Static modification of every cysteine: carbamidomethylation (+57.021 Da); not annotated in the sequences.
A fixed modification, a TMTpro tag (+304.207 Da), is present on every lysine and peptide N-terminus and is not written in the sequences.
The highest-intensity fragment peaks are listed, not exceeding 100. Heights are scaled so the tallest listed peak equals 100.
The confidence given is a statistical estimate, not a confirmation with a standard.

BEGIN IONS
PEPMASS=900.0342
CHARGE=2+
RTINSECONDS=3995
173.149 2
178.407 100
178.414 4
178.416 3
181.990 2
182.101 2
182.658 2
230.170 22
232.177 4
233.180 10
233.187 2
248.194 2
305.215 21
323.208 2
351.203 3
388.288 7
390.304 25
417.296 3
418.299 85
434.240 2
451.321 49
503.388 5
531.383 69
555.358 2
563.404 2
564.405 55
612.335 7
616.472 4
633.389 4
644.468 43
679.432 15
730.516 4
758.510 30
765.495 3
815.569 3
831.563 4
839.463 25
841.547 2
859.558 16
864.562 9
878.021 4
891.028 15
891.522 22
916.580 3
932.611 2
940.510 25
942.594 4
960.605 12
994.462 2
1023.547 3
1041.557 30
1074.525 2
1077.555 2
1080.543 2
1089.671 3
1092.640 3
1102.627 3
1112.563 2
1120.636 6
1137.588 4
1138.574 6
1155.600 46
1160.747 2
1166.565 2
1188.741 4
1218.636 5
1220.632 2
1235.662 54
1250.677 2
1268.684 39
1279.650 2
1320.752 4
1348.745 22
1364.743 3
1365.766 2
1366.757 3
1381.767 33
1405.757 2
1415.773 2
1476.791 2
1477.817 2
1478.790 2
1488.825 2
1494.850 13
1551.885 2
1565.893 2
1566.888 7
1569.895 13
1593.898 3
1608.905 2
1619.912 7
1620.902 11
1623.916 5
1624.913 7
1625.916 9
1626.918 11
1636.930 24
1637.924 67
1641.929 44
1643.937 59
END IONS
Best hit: LLLNTTCDLK
Probability correct: 50%
Alternative assignments: LLINTTCDLK, 50%
Mass alone cannot separate the I and L versions.
Measured neutral mass: 1798.054 Da
Annotation under the best match: y1 = 451.321; y2 = 564.405; y3 = 679.432; y4 = 839.463; y5 = 940.510; y6 = 1041.557; y7 = 1155.600; y8 = 1268.684; y9 = 1381.767; b1 = 418.299; b2 = 531.383; b3 = 644.468; b4 = 758.510; b5 = 859.558; b6 = 960.605; b7 = 1120.636; b8 = 1235.662; b9 = 1348.745; y6-18 = 1023.547; y7-18 = 1137.588; y7-17 = 1138.574; y8-18 = 1250.677; y9-17 = 1364.743; b5-18 = 841.547; b6-18 = 942.594; b7-18 = 1102.627; b8-17 = 1218.636; a1 = 390.304; a2 = 503.388; a3 = 616.472; a4 = 730.516; a5 = 831.563; a6 = 932.611; a7 = 1092.640; a9 = 1320.752; prec-18^2+ = 891.028; prec-17^2+ = 891.522; intact tag = 305.215

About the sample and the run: The sample is from Homo sapiens. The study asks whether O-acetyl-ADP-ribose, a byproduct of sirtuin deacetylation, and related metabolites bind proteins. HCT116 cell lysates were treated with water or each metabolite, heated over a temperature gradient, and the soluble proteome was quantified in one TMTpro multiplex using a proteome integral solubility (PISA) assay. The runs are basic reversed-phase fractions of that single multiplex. The sample: strain: HCT116; material: cell lysate; extract: soluble fraction after 48-58 °C heat gradient; multiplexed treatments: water control, O-acetyl-ADP-ribose, ADP-ribose, nicotinamide, NAD, AMP (1 mM each). Protease: trypsin. MS2 spectra: HCD, acquired on Orbitrap Fusion Lumos.